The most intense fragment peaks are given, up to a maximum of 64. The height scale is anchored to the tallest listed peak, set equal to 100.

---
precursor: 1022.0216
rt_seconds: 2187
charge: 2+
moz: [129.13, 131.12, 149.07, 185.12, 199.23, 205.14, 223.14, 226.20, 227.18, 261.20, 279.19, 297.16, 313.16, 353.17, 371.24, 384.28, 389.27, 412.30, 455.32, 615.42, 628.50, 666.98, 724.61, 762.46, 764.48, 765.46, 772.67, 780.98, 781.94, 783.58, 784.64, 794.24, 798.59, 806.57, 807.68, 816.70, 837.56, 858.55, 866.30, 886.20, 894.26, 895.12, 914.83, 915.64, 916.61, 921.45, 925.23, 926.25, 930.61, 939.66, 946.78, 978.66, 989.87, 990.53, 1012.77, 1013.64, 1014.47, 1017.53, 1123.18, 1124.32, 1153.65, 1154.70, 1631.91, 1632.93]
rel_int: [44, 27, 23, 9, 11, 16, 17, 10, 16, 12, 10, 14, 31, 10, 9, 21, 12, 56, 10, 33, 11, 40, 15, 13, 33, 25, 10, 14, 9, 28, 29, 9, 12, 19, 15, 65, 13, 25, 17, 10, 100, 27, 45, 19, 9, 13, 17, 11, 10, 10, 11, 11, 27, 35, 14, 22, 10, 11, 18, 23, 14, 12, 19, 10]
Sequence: SPQVPAAQQM[Oxidation]LNFPEKNK (prob. 98%)
Mods: oxidation on M10
Theoretical neutral mass: 2042.0255 Da
Explained intensity: 30%
Cleavages seen: 7 of 17
Protein match: SWI/SNF complex subunit SMARCC1 (SMARCC1, Q92922)
Protein's organism: Homo sapiens
Residues whose order the peaks leave open: P5-F13, P14-E15, N17-K18
Assigned peaks: {"y14^2": 816.70, "b4": 412.30, "y1-18": 129.13, "y5": 615.42, "b3": 313.16, "y7-18": 858.55, "a4": 384.28, "y14": 1631.91, "y15^2": 866.30, "y6 or b8-17": 762.46, "y3": 389.27, "y2": 261.20, "y17^2": 978.66, "y14 isotope": 1632.93, "b2": 185.12, "y3-18": 371.24}

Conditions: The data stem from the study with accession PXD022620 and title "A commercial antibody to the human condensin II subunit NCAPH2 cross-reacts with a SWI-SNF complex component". Taxonomy: Homo sapiens. Experimental condition: extract: on-bead tryptic digest of immunoprecipitate; method: Orbitrap Fusion. The protease used was trypsin. Precursor fragmentation: HCD. Expect fragment mass errors of up to 0.5 m/z.